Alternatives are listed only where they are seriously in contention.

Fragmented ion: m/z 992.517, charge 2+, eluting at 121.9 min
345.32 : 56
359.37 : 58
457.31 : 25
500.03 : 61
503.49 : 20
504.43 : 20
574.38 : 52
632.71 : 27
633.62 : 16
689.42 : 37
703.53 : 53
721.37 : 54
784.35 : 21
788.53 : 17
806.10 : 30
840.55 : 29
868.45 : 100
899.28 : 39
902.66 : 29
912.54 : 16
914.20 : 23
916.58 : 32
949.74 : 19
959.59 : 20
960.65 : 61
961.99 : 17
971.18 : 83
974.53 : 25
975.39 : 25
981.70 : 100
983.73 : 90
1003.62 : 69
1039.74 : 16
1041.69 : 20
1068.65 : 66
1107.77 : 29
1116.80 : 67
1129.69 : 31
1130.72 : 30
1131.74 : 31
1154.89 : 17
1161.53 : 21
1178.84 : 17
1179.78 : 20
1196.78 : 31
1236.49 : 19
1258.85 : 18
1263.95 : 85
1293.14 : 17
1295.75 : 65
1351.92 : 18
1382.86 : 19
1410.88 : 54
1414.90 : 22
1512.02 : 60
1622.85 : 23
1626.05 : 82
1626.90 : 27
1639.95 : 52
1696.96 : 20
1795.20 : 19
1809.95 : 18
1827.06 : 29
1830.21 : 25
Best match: [TMT6plex]-DQTFFLSQVSQDALR 99%
Calculated mass: 1983.0264 Da; Intensity explained: 62%; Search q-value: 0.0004; Protein's organism: Mus musculus; Residues whose order the peaks leave open: Q11-D12
Fragment ions: 345.32 b1, 359.37 y3, 457.31 y4-NH3, 574.38 b3, 632.71 y11²⁺, 689.42 y6, 703.53 b4-H2O, 721.37 b4, 788.53 y7, 840.55 a5, 868.45 b5, 916.58 y8, 981.70 b6, 983.73 prec-H2O²⁺, 1003.62 y9, 1068.65 b7, 1116.80 y10, 1179.78 b8-NH3, 1196.78 b8, 1263.95 y11, 1295.75 b9, 1382.86 b10, 1410.88 y12, 1512.02 y13, 1622.85 y14-NH3, 1626.05 b12, 1626.90 b12+i, 1639.95 y14, 1696.96 b13, 1809.95 b14

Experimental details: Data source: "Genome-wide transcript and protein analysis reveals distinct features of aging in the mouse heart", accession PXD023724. The sample analysed here came from Mus musculus. Conditions of this sample: strain: Diversity Outbred; material: heart; mixed in run: 10 mice of ages 6, 12 and 18 months, both sexes. The digesting enzyme was trypsin. Note that the data were acquired on Orbitrap Fusion with CID fragmentation. Expect fragment mass errors of up to 0.5 m/z.